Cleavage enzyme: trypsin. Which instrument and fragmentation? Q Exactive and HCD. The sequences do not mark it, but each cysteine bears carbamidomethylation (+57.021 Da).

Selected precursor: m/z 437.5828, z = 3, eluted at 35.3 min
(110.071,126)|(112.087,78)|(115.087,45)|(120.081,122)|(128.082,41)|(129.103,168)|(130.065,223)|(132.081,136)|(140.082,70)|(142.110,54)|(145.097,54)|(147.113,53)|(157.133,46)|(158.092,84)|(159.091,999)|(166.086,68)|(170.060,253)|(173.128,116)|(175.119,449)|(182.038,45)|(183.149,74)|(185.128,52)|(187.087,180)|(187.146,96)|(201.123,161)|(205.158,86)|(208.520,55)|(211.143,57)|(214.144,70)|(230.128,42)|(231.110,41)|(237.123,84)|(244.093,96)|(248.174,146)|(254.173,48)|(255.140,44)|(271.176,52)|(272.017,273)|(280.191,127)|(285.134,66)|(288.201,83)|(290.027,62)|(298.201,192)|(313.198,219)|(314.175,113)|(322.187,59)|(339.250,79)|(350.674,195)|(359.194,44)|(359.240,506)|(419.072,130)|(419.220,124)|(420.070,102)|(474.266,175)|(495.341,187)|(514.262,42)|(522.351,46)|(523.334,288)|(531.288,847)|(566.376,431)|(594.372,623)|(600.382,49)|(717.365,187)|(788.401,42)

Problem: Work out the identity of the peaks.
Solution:
y1 175.119
y2 288.201
y3 359.240
y4 474.266
y5 531.288
y6 717.365
y7 788.401
b3 313.198
b5 523.334
b6 594.372
y1-NH3 158.092
y2-NH3 271.176
y5-NH3 514.262
y6-NH3^2 350.674
a2 129.103
a5 495.341
a6 566.376
int(IA-CO) 157.133
int(PI-CO) 183.149
int(IA) 185.128
int(PI) 211.143
int(GDA) 244.093
imm R-NH3 112.087
imm W 159.091

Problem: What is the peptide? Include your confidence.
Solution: GVRPIAWGDALR (confidence 0.99)

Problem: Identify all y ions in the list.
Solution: y1, y2, y3, y4, y5, y6 and y7.

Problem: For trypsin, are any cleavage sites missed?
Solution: No site was missed.

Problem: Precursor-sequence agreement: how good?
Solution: A theoretical m/z of 437.5824 puts the error at +0.8 ppm.